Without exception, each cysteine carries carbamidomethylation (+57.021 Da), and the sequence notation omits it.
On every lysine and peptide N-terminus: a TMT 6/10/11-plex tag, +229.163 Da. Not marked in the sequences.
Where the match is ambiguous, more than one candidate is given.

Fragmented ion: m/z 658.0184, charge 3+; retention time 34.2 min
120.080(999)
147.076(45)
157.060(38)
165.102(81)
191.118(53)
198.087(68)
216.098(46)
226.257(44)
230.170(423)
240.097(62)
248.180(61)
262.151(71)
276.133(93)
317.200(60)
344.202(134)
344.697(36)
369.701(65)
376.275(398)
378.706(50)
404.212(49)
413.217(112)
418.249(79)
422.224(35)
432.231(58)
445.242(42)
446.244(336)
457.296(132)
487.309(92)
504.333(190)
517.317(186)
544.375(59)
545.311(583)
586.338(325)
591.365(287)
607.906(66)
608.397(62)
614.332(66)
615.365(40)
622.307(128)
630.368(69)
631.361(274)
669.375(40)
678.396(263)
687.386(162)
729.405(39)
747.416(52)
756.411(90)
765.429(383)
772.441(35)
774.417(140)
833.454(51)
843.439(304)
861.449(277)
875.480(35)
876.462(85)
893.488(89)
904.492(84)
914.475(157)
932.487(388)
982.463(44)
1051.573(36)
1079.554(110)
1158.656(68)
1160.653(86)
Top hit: NLETSSAFQSSSQK [0.99]
Mods: only the fixed ones
Molecular formula: C78[13C]8H140N20[15N]2O30
Mass error: +1.0 ppm
Intensity explained: 63%
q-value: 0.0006
Protein: Zinc finger protein 281 (ZNF281, Q9Y2X9)
Position in protein: 774-787
Organism: Homo sapiens
Peak assignments:
120.080(999) "Imm-F"
147.076(45) "n/a"
157.060(38) "n/a"
165.102(81) "n/a"
191.118(53) "n/a"
198.087(68) "int QS-H2O"
216.098(46) "int QS"
226.257(44) "n/a"
230.170(423) "intact tag"
240.097(62) "n/a"
248.180(61) "n/a"
262.151(71) "n/a"
276.133(93) "int FQ"
317.200(60) "n/a"
344.202(134) "n/a"
344.697(36) "n/a"
369.701(65) "n/a"
376.275(398) "y(1)"
378.706(50) "n/a"
404.212(49) "n/a"
413.217(112) "n/a"
418.249(79) "n/a"
422.224(35) "n/a"
432.231(58) "n/a"
445.242(42) "n/a"
446.244(336) "n/a"
457.296(132) "b(2)"
487.309(92) "y(2)-NH3"
504.333(190) "y(2)"
517.317(186) "n/a"
544.375(59) "n/a"
545.311(583) "n/a"
586.338(325) "b(3)"
591.365(287) "y(3)"
607.906(66) "n/a"
608.397(62) "n/a"
614.332(66) "n/a"
615.365(40) "n/a"
622.307(128) "n/a"
630.368(69) "n/a"
631.361(274) "n/a"
669.375(40) "b(4)-H2O"
678.396(263) "y(4)"
687.386(162) "b(4)"
729.405(39) "n/a"
747.416(52) "y(5)-H2O"
756.411(90) "b(5)-H2O"
765.429(383) "y(5)"
772.441(35) "n/a"
774.417(140) "b(5)"
833.454(51) "a(6)"
843.439(304) "b(6)-H2O"
861.449(277) "b(6)"
875.480(35) "y(6)-H2O"
876.462(85) "y(6)-NH3"
893.488(89) "y(6)"
904.492(84) "a(7)"
914.475(157) "b(7)-H2O"
932.487(388) "b(7)"
982.463(44) "n/a"
1051.573(36) "n/a"
1079.554(110) "b(8)"
1158.656(68) "n/a"
1160.653(86) "n/a"

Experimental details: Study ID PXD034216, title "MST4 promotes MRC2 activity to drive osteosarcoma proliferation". Sampled organism(s): Homo sapiens. Experimental condition: strain: SaOS-2; material: osteosarcoma cells; tmt mix: MST4 overexpression and empty vector control, three replicates each. Protein cleavage by trypsin. Spectra were acquired by HCD fragmentation; the instrument was Orbitrap Fusion.